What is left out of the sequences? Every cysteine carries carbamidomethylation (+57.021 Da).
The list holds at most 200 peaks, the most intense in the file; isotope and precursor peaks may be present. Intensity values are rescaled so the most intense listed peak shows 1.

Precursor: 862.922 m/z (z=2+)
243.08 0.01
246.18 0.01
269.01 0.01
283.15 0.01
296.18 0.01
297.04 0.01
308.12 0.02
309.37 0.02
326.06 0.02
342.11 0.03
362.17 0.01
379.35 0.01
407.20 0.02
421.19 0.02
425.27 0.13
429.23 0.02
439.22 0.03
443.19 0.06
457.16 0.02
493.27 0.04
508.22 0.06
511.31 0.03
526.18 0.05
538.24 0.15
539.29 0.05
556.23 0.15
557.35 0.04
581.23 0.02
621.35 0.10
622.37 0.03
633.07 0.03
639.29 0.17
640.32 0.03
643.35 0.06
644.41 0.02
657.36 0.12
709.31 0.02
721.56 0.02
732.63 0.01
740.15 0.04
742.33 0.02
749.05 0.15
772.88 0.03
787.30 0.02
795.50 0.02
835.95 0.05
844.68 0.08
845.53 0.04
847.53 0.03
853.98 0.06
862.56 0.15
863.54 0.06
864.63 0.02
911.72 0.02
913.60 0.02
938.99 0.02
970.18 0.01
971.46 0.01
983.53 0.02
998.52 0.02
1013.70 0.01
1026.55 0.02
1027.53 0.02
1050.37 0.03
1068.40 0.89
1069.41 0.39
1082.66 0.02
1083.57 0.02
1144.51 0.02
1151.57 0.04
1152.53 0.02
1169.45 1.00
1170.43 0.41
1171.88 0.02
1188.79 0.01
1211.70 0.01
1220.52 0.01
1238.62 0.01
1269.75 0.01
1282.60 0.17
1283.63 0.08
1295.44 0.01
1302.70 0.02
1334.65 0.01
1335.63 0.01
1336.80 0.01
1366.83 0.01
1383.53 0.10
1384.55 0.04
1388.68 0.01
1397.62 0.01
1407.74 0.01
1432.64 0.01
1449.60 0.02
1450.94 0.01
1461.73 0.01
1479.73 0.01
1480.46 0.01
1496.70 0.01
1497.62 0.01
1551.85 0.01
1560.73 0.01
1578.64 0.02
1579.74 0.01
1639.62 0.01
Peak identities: 581.23 y4+; 1068.40 y8+; 1169.45 y9+ +T; 1282.60 y10+ +I; 1383.53 y11+ +T; 749.05 y12++ +L; 342.11 b3+ +VEL; 443.19 b4+ +T; 556.23 b5+ +I; 657.36 b6+ +T; 1050.37 y8-H2O+; 1151.57 y9-H2O+; 425.27 b4-H2O+; 538.24 b5-H2O+; 639.29 b6-H2O+; 853.98 p-H2O++; 557.35 b5+ M+1; 1069.41 y8+ M+1; 1152.53 y9-H2O+ M+1; 1170.43 y9+ M+1; 1283.63 y10+ M+1; 1384.55 y11+ M+1
Plausible peptides:
1) VELTITPDFQW[+3.9949]DEK (high)
Bond coverage: 6 of 13; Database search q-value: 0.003; Protein: U5 small nuclear ribonucleoprotein 200 kDa helicase (SNRNP200, O75643); Protein positions: 1200-1213; Species: Homo sapiens; Order not shown by the fragments: V1-E2, P7-Q10, W11-K14

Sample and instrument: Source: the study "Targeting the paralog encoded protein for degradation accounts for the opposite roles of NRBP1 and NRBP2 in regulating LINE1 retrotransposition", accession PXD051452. The sample under study is from Homo sapiens. The study asks how the paralogous pseudokinases NRBP1 and NRBP2 regulate LINE1 retrotransposition. Endogenous NRBP1/2 was immunoprecipitated from MCF-7 cells with an antibody recognising both proteins and compared with a normal rabbit IgG control, in three replicates, to define the interactome. Recorded for this sample: strain: MCF-7; material: cells; extract: immunoprecipitate, in-gel trypsin digest. The protein sample was treated with trypsin for digestion. Fragment m/z values are accurate only to about 0.5.